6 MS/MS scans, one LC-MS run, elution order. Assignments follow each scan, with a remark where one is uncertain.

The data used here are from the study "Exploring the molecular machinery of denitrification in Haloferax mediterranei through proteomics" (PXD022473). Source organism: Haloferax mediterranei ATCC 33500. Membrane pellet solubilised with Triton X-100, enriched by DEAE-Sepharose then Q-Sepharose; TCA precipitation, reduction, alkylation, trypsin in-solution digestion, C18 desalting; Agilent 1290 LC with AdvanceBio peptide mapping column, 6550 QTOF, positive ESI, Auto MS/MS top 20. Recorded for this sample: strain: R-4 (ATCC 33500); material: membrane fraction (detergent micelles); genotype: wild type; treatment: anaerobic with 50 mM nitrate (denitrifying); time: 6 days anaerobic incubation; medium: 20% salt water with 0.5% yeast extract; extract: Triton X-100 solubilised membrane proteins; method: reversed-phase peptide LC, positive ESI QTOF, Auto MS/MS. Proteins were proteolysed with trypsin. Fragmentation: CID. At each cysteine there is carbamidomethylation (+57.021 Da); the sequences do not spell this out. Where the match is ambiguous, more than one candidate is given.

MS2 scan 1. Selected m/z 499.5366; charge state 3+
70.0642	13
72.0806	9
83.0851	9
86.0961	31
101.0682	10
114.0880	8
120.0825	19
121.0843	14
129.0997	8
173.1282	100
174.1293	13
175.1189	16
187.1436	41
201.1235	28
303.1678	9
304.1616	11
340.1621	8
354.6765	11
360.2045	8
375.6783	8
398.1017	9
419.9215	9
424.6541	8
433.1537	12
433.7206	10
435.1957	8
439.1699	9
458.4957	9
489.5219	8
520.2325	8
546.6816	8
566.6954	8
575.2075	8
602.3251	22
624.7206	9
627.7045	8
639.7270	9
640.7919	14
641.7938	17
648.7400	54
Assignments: 175.1189 (y1), 304.1616 (y2), 520.2325 (y4), 546.6816 (y10++), 575.2075 (y11++), 648.7400 (y12++), 201.1235 (b2), 566.6954 (y11-NH3++), 639.7270 (y12-H2O++), 173.1282 (a2), 86.0961 (immonium L/I), 120.0825 (immonium F), 174.1293 (a2 M+1)
Peptide: SIFGGDSSSTSEER, carrying a calcium ion in place of two protons (+37.947 Da) at an undetermined site
Assignment confidence: tentative

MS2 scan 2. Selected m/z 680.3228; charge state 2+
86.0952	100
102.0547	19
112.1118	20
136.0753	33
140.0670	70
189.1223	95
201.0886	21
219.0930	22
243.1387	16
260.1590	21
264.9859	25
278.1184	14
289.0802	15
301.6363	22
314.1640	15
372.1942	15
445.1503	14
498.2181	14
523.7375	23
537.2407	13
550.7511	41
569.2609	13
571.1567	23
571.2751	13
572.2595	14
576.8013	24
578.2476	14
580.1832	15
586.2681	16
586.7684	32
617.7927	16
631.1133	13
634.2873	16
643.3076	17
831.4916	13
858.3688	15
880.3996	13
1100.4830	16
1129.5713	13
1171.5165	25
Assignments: 189.1223 (y2), 260.1590 (y3), 1129.5713 (y10), 445.1503 (b4), 858.3688 (b7), 1100.4830 (b9), 550.7511 (b9++), 1171.5165 (b10), 586.2681 (b10++), 634.2873 (b11-NH3++), 86.0952 (immonium L/I), 102.0547 (immonium E)
Peptide: DDVDREQLEALG
Assignment confidence: tentative

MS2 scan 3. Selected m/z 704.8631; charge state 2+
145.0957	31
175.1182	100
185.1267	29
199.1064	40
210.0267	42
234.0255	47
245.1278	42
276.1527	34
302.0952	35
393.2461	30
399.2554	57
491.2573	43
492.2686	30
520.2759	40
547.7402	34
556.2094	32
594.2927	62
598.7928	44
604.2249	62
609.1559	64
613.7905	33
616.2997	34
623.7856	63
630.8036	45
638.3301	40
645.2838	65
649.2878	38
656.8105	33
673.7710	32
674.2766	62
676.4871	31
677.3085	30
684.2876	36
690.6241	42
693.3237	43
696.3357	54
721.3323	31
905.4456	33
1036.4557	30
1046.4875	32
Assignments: 175.1182 (y1), 491.2573 (y5), 677.3085 (y7), 185.1267 (b2), 399.2554 (b4), 245.1278 (y2-NH3), 547.7402 (y11-NH3++), 696.3357 (p-NH3++)
Peptide: LALTPVDADAASSR + a sodium ion in place of a proton (+21.982 Da) (site open)
Assignment confidence: tentative

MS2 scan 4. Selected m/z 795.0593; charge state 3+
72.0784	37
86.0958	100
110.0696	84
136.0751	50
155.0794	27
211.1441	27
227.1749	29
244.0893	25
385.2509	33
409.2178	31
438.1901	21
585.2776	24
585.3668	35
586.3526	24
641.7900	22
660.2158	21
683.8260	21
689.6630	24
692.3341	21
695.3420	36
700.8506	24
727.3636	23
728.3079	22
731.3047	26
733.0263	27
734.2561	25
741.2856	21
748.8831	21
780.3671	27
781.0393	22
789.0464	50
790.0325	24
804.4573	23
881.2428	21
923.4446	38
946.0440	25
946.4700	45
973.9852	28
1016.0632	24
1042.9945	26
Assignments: no assignments
Peptide: unknown

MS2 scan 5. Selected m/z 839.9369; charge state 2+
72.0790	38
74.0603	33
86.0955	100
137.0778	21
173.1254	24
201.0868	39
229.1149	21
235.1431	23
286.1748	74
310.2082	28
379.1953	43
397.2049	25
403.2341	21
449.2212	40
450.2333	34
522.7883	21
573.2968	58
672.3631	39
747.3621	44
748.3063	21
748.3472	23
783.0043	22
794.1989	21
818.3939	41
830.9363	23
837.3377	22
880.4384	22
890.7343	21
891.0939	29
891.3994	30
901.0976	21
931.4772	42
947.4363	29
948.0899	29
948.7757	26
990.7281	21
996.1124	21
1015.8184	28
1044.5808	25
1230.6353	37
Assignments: 403.2341 (y3), 747.3621 (y6), 818.3939 (y7), 931.4772 (y8), 1044.5808 (y9), 522.7883 (y9++), 1230.6353 (y10), 286.1748 (b3), 830.9363 (p-H2O++), 72.0790 (immonium V), 74.0603 (immonium T), 86.0955 (immonium L/I)
Peptide: SVVYWLLANETLDR
Assignment confidence: good
Precursor error: -8.0 ppm
Backbone bonds with an ion: 7 of 13
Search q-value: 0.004
Termini: one end was not made by the enzyme
Order taken from the database: S1-V3, N9-T11, L12-R14

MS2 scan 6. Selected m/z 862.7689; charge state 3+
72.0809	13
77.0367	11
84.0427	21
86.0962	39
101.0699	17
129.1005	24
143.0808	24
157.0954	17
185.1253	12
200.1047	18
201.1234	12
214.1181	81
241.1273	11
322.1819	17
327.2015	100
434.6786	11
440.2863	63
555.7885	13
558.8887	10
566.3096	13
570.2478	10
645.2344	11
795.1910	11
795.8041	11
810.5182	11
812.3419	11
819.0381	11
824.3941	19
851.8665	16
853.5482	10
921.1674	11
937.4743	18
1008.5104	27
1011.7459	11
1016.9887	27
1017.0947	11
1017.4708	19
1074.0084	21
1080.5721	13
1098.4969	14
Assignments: 322.1819 (y2), 566.3096 (y4), 824.3941 (y6), 937.4743 (y7), 1008.5104 (y8), 1016.9887 (y18++), 1074.0084 (y19++), 143.0808 (b1), 214.1181 (b2), 327.2015 (b3), 440.2863 (b4), 72.0809 (immonium V), 84.0427 (immonium E-H2O), 86.0962 (immonium L/I), 101.0699 (immonium Q)
Peptide: (carb)-VALLNPEDLDGAQQAAIEEMLFR
Assignment confidence: tentative